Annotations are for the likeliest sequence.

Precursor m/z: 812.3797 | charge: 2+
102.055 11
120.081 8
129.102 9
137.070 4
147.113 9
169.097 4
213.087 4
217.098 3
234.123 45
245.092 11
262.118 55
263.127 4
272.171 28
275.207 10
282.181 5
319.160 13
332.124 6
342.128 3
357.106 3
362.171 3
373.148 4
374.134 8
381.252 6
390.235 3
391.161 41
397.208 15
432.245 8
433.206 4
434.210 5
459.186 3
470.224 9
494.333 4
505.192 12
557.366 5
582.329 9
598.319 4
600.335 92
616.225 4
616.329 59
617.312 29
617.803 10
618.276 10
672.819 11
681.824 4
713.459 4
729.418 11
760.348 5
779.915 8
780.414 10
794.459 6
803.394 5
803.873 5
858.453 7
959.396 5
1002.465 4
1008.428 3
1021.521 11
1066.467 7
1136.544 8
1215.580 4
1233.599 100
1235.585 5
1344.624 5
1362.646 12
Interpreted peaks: y1 (147.11) | y2 (275.21) | y3 (390.24) | y5 (616.33) | y6 (729.42) | y7 (858.45) | y8 (1021.52) | y9 (1136.54) | y10 (1233.60) | y11 (1362.65) | y11 2+ (681.82) | b2 (262.12) | b3 (391.16) | b8 (1008.43) | y1-H2O (129.10) | y5-H2O (598.32) | y10-H2O (1215.58) | y11-H2O (1344.62) | y11-H2O 2+ (672.82) | b2-NH3 (245.09) | b3-H2O (373.15) | b3-NH3 (374.13) | a2 (234.12) | p-NH3 2+ (803.87) | int PD (213.09) | int EPD (342.13) | int PEDK (470.22) | int EPDY (505.19) | int PDYEI (618.28) | E immonium (102.06) | F immonium (120.08)
Peptide matches:
#1 NFEPDYEIPEDKK (near certain, 99%)
Elemental formula: C73H106N16O26; Monoisotopic mass: 1622.7464 Da; Precursor error: -1.0 ppm; Explained intensity: 60%; Backbone bonds with an ion: 10 of 12; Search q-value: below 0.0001; From protein: DNA topoisomerase 1 (topA, A0A139L1X4); Protein's organism: Bacteroides intestinalis; Measured neutral mass: 1622.745 Da; Order taken from the database: N1-F2, P9-E10

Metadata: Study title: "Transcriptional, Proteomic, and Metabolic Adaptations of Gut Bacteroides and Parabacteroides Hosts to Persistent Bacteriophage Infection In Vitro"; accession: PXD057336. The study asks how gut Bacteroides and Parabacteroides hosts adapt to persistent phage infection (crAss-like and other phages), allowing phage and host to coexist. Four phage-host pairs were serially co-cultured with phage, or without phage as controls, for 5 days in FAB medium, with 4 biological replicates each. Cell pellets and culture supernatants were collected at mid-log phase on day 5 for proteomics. The proteins had been digested by trypsin. The instrument was Orbitrap Exploris 480, and the fragmentation method was HCD.